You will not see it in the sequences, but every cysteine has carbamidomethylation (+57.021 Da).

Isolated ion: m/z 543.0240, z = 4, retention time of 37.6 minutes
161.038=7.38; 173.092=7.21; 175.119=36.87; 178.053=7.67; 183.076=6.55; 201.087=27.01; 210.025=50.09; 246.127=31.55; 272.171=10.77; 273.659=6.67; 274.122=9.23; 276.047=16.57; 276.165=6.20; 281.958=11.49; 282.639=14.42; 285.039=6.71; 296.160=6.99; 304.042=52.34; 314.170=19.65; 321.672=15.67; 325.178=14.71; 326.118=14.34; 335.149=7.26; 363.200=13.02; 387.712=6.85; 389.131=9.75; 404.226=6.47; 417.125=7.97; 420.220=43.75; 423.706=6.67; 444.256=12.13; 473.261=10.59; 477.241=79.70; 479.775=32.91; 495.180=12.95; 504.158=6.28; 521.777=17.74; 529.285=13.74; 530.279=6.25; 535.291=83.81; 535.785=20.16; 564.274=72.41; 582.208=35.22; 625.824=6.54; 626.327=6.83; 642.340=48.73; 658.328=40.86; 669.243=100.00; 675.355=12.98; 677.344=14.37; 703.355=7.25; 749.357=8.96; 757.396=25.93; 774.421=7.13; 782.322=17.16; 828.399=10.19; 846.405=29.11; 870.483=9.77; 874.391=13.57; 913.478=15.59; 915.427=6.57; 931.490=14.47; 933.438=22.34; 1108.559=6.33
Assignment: CLKAGFSSGSLKSPGGASGGSTR
Match probability: 99%
Lower-ranked matches: none close
Modified residues: only the fixed ones
Theoretical neutral mass: 2168.0644 Da
Precursor mass error: +1.1 ppm
Intensity explained: 33%
Bond coverage: 14 of 22
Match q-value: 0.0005
Source protein: Keratin, type I cuticular Ha5 (KRT35, Q92764)
Position in protein: 5-27
Species: Homo sapiens
Precursor neutral mass: 2168.067 Da
Residues the ladder does not order: C1-L2, K3-G5, S8-L11, G15-A17
Labelled peaks:
y5+: 477.241
y6+: 564.274
y4+: 420.220
y1+: 175.119
a2+: 246.127
y10+: 846.405
y11+: 933.438
y6++: 282.639
b6+: 677.344
y3+: 363.200
y10-H2O+: 828.399
b2+: 274.122
y9+: 749.357
y16++: 703.355
y10++: 423.706
y11-H2O+: 915.427
int KAGF: 404.226
b11+: 1108.559
b5+: 530.279
y2+: 276.165

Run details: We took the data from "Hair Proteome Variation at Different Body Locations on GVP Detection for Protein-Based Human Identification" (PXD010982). Organism of origin: Homo sapiens. Experimental condition: material: hair. Digestion: trypsin. Instrument: Q Exactive (fragmentation by HCD).